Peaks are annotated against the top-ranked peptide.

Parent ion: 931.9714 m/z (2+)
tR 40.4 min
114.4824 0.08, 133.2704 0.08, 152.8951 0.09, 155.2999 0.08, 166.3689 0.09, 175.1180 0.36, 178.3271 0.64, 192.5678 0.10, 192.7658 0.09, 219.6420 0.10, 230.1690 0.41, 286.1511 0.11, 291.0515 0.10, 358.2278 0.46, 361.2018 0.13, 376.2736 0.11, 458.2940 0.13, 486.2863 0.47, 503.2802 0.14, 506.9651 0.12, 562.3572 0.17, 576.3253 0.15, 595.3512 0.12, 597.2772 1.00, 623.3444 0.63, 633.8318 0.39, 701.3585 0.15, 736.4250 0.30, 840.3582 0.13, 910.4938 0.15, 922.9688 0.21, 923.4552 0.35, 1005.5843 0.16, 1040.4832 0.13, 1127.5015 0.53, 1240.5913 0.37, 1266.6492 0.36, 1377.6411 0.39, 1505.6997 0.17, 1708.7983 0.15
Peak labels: 175.1180 y1, 230.1690 cleaved tag, 286.1511 y2-NH3, 358.2278 b1, 458.2940 a2, 486.2863 b2, 503.2802 b7-H2O²⁺, 576.3253 b8²⁺, 595.3512 a3, 597.2772 y4, 623.3444 b3, 633.8318 b9²⁺, 736.4250 b4, 840.3582 y6, 910.4938 b6, 922.9688 p-H2O²⁺, 923.4552 p-NH3²⁺, 1005.5843 b7-H2O, 1040.4832 y8, 1127.5015 y9, 1240.5913 y10, 1266.6492 b9, 1377.6411 y11, 1505.6997 y12
Proposed sequence: [TMT6plex]-QQHLSSLQDYMQR
P(correct): 99%
Formula: C76[13C]4H128N23[15N]O25S
Mass error: -1.4 ppm
Protein: Periplakin (PPL, O60437)
Protein's organism: Homo sapiens
Neutral mass: 1861.928 Da
Residues whose order the peaks leave open: Y10-Q12

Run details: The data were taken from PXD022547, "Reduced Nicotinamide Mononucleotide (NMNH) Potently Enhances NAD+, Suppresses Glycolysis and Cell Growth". The sample analysed here came from Homo sapiens. Experimental condition: material: cultured cells. Enzymatic digestion was performed using trypsin. The instrument was Orbitrap Fusion Lumos, and the fragmentation method was HCD.